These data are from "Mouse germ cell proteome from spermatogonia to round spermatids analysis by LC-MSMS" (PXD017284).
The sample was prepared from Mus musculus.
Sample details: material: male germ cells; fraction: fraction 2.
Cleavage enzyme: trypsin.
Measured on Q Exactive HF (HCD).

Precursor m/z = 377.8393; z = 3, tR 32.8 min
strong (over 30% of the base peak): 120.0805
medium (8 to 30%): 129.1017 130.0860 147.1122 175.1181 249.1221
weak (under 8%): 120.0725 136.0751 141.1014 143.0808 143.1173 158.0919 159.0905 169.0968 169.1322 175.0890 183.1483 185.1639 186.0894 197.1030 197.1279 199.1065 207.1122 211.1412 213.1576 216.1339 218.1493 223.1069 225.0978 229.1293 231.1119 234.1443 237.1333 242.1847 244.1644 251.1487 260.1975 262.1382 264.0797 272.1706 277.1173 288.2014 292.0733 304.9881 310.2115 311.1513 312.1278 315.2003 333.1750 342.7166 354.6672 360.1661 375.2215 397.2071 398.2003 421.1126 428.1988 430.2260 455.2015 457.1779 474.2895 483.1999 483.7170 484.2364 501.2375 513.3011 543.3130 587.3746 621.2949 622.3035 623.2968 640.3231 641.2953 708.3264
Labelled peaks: 147.1122 is y(1) | 234.1443 is y(2) | 397.2071 is y(3) | 199.1065 is y(3)^2+ | 484.2364 is y(4) | 621.2949 is y(5) | 311.1513 is y(5)^2+ | 708.3264 is y(6) | 354.6672 is y(6)^2+ | 428.1988 is y(7)^2+ | 277.1173 is b(2) | 129.1017 is y(1)-18 | 130.0860 is y(1)-17 | 216.1339 is y(2)-18 | 483.7170 is y(8)-18^2+ | 249.1221 is a(2) | 197.1030 is internal SH-28 | 225.0978 is internal SH | 312.1278 is internal SHS | 120.0805 is imm. F | 136.0751 is imm. Y
ID: FEFSHSYSK
Match confidence: firm
Modifications: none
Molecular formula: C53H70N12O16
Error: -6.4 ppm
Bond coverage: 7 of 8
Observed mass: 1130.496 Da